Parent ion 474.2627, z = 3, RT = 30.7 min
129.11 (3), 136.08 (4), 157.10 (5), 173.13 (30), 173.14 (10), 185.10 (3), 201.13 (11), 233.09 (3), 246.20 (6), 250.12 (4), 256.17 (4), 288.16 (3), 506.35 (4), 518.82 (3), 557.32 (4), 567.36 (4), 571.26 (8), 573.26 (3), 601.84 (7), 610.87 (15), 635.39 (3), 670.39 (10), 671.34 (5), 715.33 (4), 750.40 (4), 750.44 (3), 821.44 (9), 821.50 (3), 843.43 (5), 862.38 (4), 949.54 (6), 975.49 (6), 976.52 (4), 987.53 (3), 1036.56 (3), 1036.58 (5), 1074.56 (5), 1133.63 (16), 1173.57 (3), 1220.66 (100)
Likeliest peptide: SISPSKADEFIVK, firm, 99%
Precursor mass error: +3.7 ppm
Explained intensity: 59%
Bonds covered: 8 of 12
Observed mass: 1419.766 Da
Residues whose order the peaks leave open: S1-I2, F10-K13
Peaks accounted for:
129.11 3 unknown
136.08 4 unknown
157.10 5 unknown
173.13 30 a2
173.14 10 unknown
185.10 3 unknown
201.13 11 b2
233.09 3 unknown
246.20 6 unknown
250.12 4 unknown
256.17 4 unknown
288.16 3 b3
506.35 4 y4
518.82 3 unknown
557.32 4 unknown
567.36 4 unknown
571.26 8 unknown
573.26 3 unknown
601.84 7 y11-H2O^2+
610.87 15 unknown
635.39 3 y5
670.39 10 unknown
671.34 5 unknown
715.33 4 unknown
750.40 4 y6
750.44 3 unknown
821.44 9 y7
821.50 3 unknown
843.43 5 unknown
862.38 4 unknown
949.54 6 y8
975.49 6 unknown
976.52 4 unknown
987.53 3 unknown
1036.56 3 y9
1036.58 5 unknown
1074.56 5 unknown
1133.63 16 y10
1173.57 3 unknown
1220.66 100 y11

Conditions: Organisms in this study: Arabidopsis thaliana and Zea mays. Protease used: trypsin. The instrument used was TripleTOF 5600.